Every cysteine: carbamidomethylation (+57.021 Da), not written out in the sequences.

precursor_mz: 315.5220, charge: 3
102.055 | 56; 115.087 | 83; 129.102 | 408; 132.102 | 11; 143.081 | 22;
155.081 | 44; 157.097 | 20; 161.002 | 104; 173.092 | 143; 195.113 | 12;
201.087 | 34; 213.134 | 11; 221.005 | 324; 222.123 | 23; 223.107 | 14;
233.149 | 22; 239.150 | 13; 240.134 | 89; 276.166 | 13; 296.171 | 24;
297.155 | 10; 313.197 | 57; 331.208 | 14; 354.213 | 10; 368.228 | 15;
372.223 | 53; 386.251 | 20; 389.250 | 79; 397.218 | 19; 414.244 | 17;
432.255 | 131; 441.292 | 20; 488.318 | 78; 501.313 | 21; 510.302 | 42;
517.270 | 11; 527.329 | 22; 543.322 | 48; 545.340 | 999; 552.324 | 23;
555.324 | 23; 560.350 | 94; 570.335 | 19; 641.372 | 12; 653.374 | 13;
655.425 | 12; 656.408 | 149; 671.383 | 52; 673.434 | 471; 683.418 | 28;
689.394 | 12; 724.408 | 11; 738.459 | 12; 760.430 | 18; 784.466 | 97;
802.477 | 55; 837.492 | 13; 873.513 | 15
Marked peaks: imm(E) (102.06) | a2 (115.09) | int. GV-CO (129.10) | y1 (132.10) | b2 (143.08) | int. GV (157.10) | int. AE-CO (173.09) | int. AE (201.09) | y2 (233.15) | int. GVR (313.20) | y3-NH3 (372.22) | y3 (389.25) | int. GVRT (414.24) | int. KGVR (441.29) | y4 (488.32) | y5-H2O (527.33) | y5 (545.34) | y6-H2O (655.43) | y6-NH3 (656.41) | y6 (673.43) | y7-H2O (784.47) | y7 (802.48) | y8 (873.51)
Interpretation: AAEKGVRTL
Confidence: very high
Modifications: none
Formula: C40H73N13O13
Mass error: -1.0 ppm
Intensity explained: 69%
Bonds covered: 8 of 8
Protein: Perilipin-3 (PLIN3, O60664)
Residues whose order the peaks leave open: none

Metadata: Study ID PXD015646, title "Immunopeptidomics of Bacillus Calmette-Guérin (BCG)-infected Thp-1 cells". Conditions of this sample: organism: Homo sapiens infected with Mycobacterium bovis BCG; strain: THP-1; material: macrophage-like cells (PMA-differentiated); treatment: infection with BCG-GFP; extract: HLA class I-bound peptides (W6/32 immunoprecipitation); fraction: pooled odd HPLC fractions. Digestion: none; peptides measured without protease treatment. The mass spectrometer used for acquisition was Orbitrap Fusion Lumos.